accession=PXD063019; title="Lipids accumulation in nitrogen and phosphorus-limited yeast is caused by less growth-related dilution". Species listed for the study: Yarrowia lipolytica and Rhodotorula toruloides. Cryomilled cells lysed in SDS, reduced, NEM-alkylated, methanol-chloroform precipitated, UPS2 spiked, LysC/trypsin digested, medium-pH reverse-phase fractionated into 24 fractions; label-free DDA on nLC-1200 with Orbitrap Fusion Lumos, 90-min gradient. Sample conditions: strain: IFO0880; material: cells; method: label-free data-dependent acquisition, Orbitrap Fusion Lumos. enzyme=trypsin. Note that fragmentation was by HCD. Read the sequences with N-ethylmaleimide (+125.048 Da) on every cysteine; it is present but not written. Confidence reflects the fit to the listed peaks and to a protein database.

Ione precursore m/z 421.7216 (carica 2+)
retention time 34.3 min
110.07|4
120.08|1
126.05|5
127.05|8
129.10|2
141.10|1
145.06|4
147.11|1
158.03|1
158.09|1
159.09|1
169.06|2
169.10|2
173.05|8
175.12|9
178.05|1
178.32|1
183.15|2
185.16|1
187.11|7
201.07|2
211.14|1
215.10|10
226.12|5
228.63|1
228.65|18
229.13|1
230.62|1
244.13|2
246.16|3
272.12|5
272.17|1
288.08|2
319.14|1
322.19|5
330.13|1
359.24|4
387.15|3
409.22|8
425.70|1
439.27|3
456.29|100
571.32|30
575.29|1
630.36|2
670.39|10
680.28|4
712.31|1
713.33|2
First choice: GDVDPLAR (99%)
Elemental formula: C35H59N11O13; Mass error: -0.9 ppm; Matched intensity: 75%; Bond coverage: 6 of 7; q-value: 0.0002
Peaks accounted for:
- 145.06: a2
- 158.09: y1-NH3
- 173.05: b2
- 175.12: y1
- 183.15: internal PL-CO
- 187.11: internal DV-CO
- 211.14: internal PL
- 215.10: internal DV
- 228.65: y4++
- 229.13: y2-NH3
- 244.13: a3
- 246.16: y2
- 272.12: b3
- 330.13: internal DVD
- 359.24: y3
- 387.15: b4
- 439.27: y4-NH3
- 456.29: y4
- 571.32: y5
- 670.39: y6